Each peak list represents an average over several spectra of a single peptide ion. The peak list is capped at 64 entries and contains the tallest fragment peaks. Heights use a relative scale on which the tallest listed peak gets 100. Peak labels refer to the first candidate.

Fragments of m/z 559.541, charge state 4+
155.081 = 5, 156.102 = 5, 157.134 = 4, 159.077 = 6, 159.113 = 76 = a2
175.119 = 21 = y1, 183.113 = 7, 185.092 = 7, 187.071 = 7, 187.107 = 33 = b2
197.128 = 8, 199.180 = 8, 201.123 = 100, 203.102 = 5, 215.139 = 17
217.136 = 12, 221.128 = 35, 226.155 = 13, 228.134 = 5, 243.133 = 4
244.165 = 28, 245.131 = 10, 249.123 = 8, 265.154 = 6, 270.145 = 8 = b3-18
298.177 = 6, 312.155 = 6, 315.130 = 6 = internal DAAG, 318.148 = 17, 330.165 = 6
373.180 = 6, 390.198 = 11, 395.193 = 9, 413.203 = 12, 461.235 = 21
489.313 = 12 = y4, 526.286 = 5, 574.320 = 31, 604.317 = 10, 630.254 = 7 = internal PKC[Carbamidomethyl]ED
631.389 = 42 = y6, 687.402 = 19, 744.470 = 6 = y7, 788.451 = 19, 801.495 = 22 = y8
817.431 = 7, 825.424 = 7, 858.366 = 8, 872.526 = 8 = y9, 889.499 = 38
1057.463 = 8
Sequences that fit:
1. SVTFPKC[Carbamidomethyl]EDLDAAGIAASVKR (90%)
Mods: carbamidomethylation on C7
Formula: C96H159N27O32S
Share of listed intensity explained: 31%
Protein: Protein YebF (yebF, P33219)
Protein positions: 29-49

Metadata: Sampled organism(s): Escherichia coli. The data were collected using HCD fragmentation.